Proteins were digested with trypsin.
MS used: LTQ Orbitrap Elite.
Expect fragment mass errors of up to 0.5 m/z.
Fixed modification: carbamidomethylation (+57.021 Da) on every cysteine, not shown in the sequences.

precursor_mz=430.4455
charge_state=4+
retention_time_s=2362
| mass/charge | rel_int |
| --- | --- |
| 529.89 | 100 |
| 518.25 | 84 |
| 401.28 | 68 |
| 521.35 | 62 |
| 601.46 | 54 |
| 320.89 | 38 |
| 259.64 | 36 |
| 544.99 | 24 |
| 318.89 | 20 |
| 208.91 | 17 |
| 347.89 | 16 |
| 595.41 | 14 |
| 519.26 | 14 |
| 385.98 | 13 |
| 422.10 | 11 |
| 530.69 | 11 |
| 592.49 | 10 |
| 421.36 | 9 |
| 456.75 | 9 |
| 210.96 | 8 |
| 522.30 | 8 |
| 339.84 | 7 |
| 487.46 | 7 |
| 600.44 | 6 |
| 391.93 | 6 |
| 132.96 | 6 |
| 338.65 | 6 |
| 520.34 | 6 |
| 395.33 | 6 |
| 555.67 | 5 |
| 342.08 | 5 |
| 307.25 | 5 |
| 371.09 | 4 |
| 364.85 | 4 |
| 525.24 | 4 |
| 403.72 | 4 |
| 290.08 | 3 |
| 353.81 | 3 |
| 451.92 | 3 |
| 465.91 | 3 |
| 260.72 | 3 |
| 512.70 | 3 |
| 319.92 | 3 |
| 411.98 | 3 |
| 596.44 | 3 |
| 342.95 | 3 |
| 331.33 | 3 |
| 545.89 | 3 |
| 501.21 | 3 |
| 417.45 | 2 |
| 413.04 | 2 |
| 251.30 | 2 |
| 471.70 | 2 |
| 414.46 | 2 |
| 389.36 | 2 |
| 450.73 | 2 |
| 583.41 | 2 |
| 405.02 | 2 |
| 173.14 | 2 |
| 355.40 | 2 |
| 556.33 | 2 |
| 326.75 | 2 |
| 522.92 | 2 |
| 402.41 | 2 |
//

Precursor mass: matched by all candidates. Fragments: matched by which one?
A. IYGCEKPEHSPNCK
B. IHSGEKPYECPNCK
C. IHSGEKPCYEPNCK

B
Per candidate, the matched b and y ions number 9 for A, 18 for B and 13 for C.

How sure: secure
Peak labels: 251.30 b2; 259.64 y4++; 307.25 y2; 347.89 b9+++; 401.28 b10+++; 421.36 y3; 456.75 b8++; 518.25 y4; 519.26 y4 M+1; 521.35 b9++; 592.49 b10-H2O++; 601.46 b10++